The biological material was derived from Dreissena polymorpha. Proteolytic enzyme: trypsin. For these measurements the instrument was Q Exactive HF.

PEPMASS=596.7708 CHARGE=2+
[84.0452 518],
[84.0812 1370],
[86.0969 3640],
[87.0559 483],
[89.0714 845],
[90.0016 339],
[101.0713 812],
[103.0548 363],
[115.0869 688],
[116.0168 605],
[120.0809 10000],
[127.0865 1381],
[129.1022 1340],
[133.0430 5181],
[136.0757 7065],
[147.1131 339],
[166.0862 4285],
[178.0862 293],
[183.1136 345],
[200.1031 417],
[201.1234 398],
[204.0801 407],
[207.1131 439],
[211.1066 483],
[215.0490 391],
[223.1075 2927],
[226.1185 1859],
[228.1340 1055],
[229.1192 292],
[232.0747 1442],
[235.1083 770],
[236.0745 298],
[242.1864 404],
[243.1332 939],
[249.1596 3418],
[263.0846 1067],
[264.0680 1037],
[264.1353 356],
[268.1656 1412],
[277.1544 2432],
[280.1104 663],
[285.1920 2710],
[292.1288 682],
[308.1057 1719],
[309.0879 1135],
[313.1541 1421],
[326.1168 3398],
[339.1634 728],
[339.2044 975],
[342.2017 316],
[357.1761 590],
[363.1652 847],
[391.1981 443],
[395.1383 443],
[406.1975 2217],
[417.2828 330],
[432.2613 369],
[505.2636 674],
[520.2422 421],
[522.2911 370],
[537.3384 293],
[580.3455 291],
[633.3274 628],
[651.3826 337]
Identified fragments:
166.0862: y_1
326.1168: y_2
277.1544: b_2
406.1975: b_3
505.2636: b_4
633.3274: b_5
308.1057: y_2-18
249.1596: a_2
201.1234: EV-28 internal
204.0801: AC(cam)-28 internal
207.1131: YA-28 internal
211.1066: EV-18 internal
228.1340: VQ internal
229.1192: EV internal
232.0747: AC(cam) internal
235.1083: YA internal
243.1332: LE internal
264.1353: QY-28 internal
292.1288: QY internal
339.1634: EVQ-18 internal
342.2017: LEV internal
357.1761: EVQ internal
363.1652: QYA internal
391.1981: VQY internal
395.1383: YAC(cam) internal
520.2422: EVQY internal
84.0452: E-18 immonium
86.0969: L/I immonium
101.0713: Q immonium
120.0809: F immonium
133.0430: C(cam) immonium
136.0757: Y immonium
Rank 1: YLEVQYAC(cam)F (confident)
Molecular formula: C56H77N11O16S
Error: +0.0 ppm
Intensity explained: 68%
Bonds covered: 6 of 8
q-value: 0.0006
Measured neutral mass: 1191.527 Da
Residues whose order the peaks leave open: Y1-L2, Y6-A7